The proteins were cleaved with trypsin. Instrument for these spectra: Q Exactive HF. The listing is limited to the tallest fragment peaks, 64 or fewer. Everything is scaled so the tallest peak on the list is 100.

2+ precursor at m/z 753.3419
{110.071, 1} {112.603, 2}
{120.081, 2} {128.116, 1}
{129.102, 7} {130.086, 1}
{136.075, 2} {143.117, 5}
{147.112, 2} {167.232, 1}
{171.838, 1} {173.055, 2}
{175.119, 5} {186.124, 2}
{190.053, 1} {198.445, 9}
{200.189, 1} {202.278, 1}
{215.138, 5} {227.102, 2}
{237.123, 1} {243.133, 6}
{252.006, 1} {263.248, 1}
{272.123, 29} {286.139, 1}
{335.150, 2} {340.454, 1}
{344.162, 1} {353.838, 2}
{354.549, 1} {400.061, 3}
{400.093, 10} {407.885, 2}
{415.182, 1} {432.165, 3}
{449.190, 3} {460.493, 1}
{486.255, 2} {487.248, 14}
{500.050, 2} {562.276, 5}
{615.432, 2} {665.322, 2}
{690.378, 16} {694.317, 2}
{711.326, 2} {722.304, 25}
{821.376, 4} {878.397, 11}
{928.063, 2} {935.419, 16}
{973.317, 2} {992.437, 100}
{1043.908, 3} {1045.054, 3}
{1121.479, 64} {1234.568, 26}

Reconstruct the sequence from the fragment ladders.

The precursor m/z of 753.3419 at charge 2+ translates to a neutral mass of 1504.669 Da.

y series, read from the C-terminus, starting from water plus a proton (19.018):
y1 175.119: +156.101 = R
y2 335.150: +160.031 = C(+57.02)
y3 449.190: +114.040 = N
y4 562.276: +113.086 = L/I
y5 722.304: +160.028 = C(+57.02)
y6 821.376: +99.072 = V
y7 878.397: +57.021 = G
y8 935.419: +57.022 = G
y9 992.437: +57.018 = G
y10 1121.479: +129.042 = E
y11 1234.568: +113.089 = L/I
How far from the last y ion to MH+? 271.11 = a gap, perhaps D + R

b ladder as read from the N-terminus, with a proton (1.007) as the base:
b2 173.055: +172.048 = a gap, perhaps D + G
b3 272.123: +99.068 = V

Together the steps give <172.048>VLEGGGVC(+57.02)LNC(+57.02)R, with each open stretch written as its mass. Each L may be isoleucine.

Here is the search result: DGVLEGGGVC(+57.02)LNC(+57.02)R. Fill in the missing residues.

DG accounts for the 172.048 gap (calc. 172.048).
Whole peptide: calculated 1504.676 Da, measured 1504.669.

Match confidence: high
Interpreted peaks:
- y1, 175.12
- y2, 335.15
- y3, 449.19
- y4, 562.28
- y5, 722.30
- y6, 821.38
- y7, 878.40
- y8, 935.42
- y9, 992.44
- y10, 1121.48
- y11, 1234.57
- b2, 173.06
- b3, 272.12
- y3-NH3, 432.17
- internal LE-CO, 215.14
- internal LE, 243.13